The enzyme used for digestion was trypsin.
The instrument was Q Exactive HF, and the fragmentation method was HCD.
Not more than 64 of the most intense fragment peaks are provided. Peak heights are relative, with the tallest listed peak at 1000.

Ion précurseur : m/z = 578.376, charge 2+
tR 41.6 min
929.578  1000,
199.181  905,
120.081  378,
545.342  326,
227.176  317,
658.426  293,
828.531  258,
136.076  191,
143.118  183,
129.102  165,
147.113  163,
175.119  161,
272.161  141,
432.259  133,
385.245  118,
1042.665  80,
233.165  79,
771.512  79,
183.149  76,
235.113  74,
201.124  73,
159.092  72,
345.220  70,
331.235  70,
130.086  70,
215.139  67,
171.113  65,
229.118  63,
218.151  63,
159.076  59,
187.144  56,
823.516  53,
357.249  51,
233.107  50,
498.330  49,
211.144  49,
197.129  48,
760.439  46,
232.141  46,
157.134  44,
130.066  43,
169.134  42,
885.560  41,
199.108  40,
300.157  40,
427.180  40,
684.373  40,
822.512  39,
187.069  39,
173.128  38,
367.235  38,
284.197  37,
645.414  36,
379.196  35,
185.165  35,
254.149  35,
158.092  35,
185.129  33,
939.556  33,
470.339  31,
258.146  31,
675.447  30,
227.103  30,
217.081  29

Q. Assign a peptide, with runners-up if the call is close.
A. IITGLILSLGR
Confidence: confident, 99%

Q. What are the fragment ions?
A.
mz,ion
143.118,int GL-CO
158.092,y_1-NH3
159.076,int TG
171.113,int GL
173.128,int LS-CO
175.119,y_1
187.144,int IT-CO
197.129,int IT-H2O
199.181,a_2
201.124,int LS
215.139,int IT
227.176,b_2
232.141,y_2
254.149,int ITG-H2O
258.146,int SLG
272.161,int ITG
284.197,int GLI
357.249,a_4
367.235,b_4-H2O
385.245,b_4
432.259,y_4
498.330,b_5
545.342,y_5
658.426,y_6
771.512,y_7
828.531,y_8
929.578,y_9
1042.665,y_10